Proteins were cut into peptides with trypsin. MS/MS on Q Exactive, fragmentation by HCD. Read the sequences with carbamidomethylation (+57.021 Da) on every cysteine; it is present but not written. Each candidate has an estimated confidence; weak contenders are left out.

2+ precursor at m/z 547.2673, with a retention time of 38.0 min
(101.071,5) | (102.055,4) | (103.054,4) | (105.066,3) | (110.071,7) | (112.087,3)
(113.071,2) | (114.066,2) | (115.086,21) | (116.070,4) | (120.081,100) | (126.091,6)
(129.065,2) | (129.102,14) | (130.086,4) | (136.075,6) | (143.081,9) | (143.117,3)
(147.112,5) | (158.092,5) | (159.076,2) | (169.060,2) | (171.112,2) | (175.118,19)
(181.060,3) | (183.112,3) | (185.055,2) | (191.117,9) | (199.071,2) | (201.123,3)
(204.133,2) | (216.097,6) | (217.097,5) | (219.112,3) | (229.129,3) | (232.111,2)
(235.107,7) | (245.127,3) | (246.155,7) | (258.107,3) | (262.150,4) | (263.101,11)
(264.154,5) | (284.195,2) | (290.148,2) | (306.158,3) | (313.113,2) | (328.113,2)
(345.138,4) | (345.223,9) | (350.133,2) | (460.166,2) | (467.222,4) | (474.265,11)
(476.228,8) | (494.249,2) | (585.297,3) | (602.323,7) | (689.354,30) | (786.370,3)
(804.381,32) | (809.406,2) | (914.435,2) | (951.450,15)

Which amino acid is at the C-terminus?
R = arginine.

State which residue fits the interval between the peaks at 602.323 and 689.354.
A difference of 87.031 is observed; it matches serine (S), residue mass 87.032.

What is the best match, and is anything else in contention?
AAFDSQEVAR
ID confidence: 99%

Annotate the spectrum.
175.118 y1, 246.155 y2, 345.223 y3, 474.265 y4, 602.323 y5, 689.354 y6, 804.381 y7, 951.450 y8, 476.228 y8++, 143.081 b2, 290.148 b3, 158.092 y1-NH3, 229.129 y2-NH3, 585.297 y5-NH3, 786.370 y7-H2O, 467.222 y8-H2O++, 115.086 a2, 143.117 internal VA-CO, 171.112 internal VA, 191.117 internal AF-CO, 216.097 internal SQ, 219.112 internal AF, 235.107 internal FD-CO, 258.107 internal QE, 263.101 internal FD, 345.138 internal SQE, 350.133 internal FDS, 460.166 internal DSQE, 101.071 imm. Q, 102.055 imm. E, 112.087 imm. R-NH3, 120.081 imm. F

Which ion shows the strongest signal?
You are looking at imm. F at m/z 120.081, which corresponds to the immonium ion of phenylalanine.

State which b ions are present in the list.
b2 and b3.